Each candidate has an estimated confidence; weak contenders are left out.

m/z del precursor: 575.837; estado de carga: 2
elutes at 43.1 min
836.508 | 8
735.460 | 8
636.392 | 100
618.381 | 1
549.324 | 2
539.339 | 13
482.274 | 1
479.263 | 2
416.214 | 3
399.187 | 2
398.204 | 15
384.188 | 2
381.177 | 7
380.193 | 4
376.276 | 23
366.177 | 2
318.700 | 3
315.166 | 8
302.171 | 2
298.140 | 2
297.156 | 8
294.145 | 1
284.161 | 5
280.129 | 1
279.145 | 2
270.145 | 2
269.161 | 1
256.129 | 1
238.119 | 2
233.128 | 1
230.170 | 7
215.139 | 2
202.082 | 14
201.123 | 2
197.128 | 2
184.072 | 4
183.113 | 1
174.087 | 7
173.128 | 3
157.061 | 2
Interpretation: NSITVPYK(+229.16)
Confidence in the match: confident
Runners-up: nothing close
Formula: C50[13C]4H88N11[15N]O15
Cleavages seen: 6 of 7
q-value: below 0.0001
Organism: Mus musculus
Order not shown by the fragments: N1-S2
Interpreted peaks:
836.508 | 8 = y(5)
735.460 | 8 = y(4)
636.392 | 100 = y(3)
618.381 | 1 = y(3)-H2O
549.324 | 2 = ?
539.339 | 13 = y(2)
482.274 | 1 = ?
479.263 | 2 = ?
416.214 | 3 = b(4)
399.187 | 2 = b(4)-NH3
398.204 | 15 = b(4)-H2O
384.188 | 2 = ?
381.177 | 7 = ?
380.193 | 4 = ?
376.276 | 23 = y(1)
366.177 | 2 = ?
318.700 | 3 = ?
315.166 | 8 = b(3)
302.171 | 2 = int SIT
298.140 | 2 = b(3)-NH3
297.156 | 8 = b(3)-H2O
294.145 | 1 = ?
284.161 | 5 = int SIT-H2O
280.129 | 1 = ?
279.145 | 2 = ?
270.145 | 2 = ?
269.161 | 1 = ?
256.129 | 1 = ?
238.119 | 2 = ?
233.128 | 1 = ?
230.170 | 7 = tag ion
215.139 | 2 = int IT
202.082 | 14 = b(2)
201.123 | 2 = int SI
197.128 | 2 = int VP
184.072 | 4 = b(2)-H2O
183.113 | 1 = int SI-H2O
174.087 | 7 = a(2)
173.128 | 3 = int SI-CO
157.061 | 2 = ?

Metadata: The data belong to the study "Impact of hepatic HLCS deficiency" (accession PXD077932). The analysed material came from Mus musculus. Sample details: run type: fraction series; material: liver; genotype: Hlcs floxed; time: 24 h fasted; tmt mix: eGFP-injected control and iCre-injected Hlcs liver knockout; fraction: 15. Digestion enzyme: trypsin. Spectra from Orbitrap Fusion Lumos, fragmentation method HCD.